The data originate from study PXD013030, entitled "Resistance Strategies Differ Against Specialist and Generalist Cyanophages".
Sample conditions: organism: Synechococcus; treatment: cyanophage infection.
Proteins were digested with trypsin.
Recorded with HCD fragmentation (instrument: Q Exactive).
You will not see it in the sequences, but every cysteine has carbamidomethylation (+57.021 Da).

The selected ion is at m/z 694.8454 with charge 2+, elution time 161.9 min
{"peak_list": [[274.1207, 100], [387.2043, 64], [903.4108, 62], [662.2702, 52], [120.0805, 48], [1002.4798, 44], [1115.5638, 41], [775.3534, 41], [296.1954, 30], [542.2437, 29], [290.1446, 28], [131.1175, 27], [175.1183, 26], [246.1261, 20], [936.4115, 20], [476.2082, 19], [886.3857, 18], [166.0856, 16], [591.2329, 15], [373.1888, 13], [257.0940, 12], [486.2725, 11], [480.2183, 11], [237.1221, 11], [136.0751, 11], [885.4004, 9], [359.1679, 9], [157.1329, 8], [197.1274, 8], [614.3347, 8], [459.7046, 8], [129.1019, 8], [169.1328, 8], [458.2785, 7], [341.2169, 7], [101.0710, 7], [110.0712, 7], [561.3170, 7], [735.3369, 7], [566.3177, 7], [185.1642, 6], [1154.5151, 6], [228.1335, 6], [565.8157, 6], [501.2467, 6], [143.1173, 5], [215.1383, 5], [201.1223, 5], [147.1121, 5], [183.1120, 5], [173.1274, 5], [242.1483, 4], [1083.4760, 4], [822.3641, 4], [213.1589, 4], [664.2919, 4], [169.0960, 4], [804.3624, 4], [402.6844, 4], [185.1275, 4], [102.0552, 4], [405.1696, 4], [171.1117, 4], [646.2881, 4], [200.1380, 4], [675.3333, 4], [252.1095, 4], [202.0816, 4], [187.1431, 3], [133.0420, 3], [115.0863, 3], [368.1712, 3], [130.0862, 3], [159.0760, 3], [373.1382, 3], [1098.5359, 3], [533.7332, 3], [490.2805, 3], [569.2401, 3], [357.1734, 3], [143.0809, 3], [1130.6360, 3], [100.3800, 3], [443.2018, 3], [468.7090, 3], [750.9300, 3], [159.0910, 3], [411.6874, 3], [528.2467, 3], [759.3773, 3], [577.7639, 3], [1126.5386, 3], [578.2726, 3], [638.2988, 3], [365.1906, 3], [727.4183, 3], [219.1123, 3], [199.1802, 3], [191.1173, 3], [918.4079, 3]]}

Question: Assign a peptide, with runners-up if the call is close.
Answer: LCLVQIADADDR
Match confidence: 0.99
Other candidates: nothing close

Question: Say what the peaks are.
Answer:
- 101.07: imm Q
- 133.04: imm C(cam)
- 157.13: internal-IA-CO
- 175.12: y1
- 185.13: internal-IA
- 185.16: internal-LV-CO
- 200.14: internal-VQ-CO
- 213.16: internal-LV
- 228.13: internal-VQ
- 242.15: internal-QI
- 246.13: a2
- 274.12: b2
- 290.14: y2
- 341.22: internal-LVQ
- 373.19: internal-CLV
- 387.20: b3
- 405.17: y3
- 443.20: y8-H2O 2+
- 458.28: a4
- 476.21: y4
- 486.27: b4
- 501.25: internal-CLVQ
- 591.23: y5
- 614.33: b5
- 638.30: y11 2+
- 662.27: y6
- 727.42: b6
- 775.35: y7
- 885.40: y8-H2O
- 886.39: y8-NH3
- 903.41: y8
- 1002.48: y9
- 1098.54: y10-NH3
- 1115.56: y10

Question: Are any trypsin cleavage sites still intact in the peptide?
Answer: Missed cleavages: none.